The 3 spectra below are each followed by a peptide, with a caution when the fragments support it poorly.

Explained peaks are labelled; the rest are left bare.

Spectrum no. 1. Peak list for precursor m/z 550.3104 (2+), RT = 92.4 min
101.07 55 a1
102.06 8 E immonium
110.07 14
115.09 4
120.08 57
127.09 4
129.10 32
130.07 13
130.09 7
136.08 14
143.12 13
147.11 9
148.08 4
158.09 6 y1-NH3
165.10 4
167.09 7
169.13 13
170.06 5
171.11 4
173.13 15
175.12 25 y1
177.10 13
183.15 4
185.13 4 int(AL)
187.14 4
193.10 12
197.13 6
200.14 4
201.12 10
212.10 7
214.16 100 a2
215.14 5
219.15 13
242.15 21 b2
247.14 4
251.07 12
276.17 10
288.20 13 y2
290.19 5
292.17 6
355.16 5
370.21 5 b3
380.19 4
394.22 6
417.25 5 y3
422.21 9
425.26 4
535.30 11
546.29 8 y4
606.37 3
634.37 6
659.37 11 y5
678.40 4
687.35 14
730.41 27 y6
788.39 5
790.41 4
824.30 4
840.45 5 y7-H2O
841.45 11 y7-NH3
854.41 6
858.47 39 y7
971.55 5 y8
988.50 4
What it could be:
1) [Carbamidomethyl]-ALQALEELR - 80%
2) another sequence or form - 20%
Observed mass: 1098.606 Da

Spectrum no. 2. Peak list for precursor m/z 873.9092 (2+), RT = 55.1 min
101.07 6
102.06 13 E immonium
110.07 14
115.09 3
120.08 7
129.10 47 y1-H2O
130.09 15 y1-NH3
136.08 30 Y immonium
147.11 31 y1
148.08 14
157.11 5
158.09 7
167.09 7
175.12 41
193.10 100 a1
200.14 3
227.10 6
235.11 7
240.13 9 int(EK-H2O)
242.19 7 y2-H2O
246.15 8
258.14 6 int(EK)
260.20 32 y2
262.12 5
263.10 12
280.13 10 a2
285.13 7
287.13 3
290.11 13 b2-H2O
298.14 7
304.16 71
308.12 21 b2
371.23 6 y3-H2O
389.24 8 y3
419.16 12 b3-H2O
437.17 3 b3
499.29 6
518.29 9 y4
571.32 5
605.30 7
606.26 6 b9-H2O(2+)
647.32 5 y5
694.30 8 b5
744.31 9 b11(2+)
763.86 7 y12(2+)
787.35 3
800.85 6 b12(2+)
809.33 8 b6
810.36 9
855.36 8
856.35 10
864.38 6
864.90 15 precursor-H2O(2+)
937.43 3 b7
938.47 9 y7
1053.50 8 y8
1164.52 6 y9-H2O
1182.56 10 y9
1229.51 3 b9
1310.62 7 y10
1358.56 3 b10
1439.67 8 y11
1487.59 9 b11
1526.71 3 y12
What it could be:
1) [Carbamidomethyl]-YSEKEDKYEEEIK - 80%
2) another sequence or form - 20%
Observed mass: 1745.804 Da

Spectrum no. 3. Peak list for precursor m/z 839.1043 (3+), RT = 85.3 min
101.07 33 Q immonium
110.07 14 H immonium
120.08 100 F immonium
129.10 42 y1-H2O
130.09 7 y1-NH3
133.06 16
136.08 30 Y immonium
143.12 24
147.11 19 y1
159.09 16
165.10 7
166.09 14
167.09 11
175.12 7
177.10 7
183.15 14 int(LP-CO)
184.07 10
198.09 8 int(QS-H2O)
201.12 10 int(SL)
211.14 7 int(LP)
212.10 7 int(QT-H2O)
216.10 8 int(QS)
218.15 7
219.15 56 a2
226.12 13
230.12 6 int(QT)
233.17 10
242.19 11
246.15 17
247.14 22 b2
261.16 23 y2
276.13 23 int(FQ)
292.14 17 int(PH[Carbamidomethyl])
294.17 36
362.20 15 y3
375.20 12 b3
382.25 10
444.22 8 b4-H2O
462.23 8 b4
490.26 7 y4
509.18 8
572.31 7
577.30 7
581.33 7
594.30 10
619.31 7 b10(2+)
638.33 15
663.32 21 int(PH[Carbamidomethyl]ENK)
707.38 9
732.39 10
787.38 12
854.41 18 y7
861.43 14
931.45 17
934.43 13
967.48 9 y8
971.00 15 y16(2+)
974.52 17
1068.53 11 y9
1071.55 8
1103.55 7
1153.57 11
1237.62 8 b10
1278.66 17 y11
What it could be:
1) VFQSLPH[Carbamidomethyl]ENKPLTLSNYQTNK - 65%
2) VFQSLPHE[Carbamidomethyl]NKPLTLSNYQTNK - 15%
3) VFQSLPHENK[Carbamidomethyl]PLTLSNYQTNK - 10%
Observed mass: 2514.291 Da

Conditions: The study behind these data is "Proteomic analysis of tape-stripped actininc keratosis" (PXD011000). In terms of species, the sample is from Homo sapiens. Recorded for this sample: material: skin stratum corneum (tape strip); clinical group: actinic keratosis lesion. Digestion of the proteins employed trypsin. Precursors were fragmented using HCD; instrument: Q Exactive.